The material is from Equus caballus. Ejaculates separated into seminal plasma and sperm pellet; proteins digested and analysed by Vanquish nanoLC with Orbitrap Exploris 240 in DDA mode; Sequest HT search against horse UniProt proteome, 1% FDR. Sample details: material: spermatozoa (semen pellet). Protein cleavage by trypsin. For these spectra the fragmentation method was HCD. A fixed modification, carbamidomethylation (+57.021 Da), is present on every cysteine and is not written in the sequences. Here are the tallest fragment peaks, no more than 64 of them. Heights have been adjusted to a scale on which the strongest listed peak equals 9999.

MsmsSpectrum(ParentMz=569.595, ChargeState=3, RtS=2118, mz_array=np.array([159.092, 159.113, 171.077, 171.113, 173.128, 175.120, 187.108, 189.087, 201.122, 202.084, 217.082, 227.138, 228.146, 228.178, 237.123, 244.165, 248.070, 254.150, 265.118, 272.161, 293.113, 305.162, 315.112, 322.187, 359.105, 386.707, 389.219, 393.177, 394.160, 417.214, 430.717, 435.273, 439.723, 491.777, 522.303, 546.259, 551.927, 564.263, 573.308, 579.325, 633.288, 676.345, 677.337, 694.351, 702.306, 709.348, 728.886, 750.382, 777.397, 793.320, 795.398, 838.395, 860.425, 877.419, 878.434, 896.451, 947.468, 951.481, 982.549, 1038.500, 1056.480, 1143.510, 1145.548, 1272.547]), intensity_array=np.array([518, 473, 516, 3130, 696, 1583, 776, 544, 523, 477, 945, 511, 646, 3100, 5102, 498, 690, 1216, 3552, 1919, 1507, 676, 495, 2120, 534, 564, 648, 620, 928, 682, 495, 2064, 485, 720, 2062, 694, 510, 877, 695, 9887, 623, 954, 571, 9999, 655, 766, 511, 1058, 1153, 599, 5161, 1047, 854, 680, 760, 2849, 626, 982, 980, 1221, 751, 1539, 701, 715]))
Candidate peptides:
* GLTYESCTTDGSLFR (very high)
PTMs: only the fixed ones | Elemental formula: C72H111N19O27S | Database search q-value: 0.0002 | Taxon: Equus caballus
Fragment annotation: 171.113 b2; 173.128 int. SL-CO; 175.120 y1; 189.087 int. ES-CO; 201.122 int. SL; 217.082 int. ES; 237.123 int. TY-CO; 244.165 a3; 248.070 int. SC; 254.150 b3-H2O; 265.118 int. TY; 272.161 b3; 293.113 int. YE; 305.162 y2-NH3; 322.187 y2; 394.160 int. TYE; 417.214 b4-H2O; 435.273 y3; 439.723 y8-H2O++; 522.303 y4; 546.259 b5-H2O; 564.263 b5; 579.325 y5; 633.288 b6-H2O; 676.345 y6-H2O; 694.351 y6; 777.397 y7-H2O; 793.320 b7-H2O; 795.398 y7; 878.434 y8-H2O; 896.451 y8; 1056.480 y9; 1143.510 y10; 1272.547 y11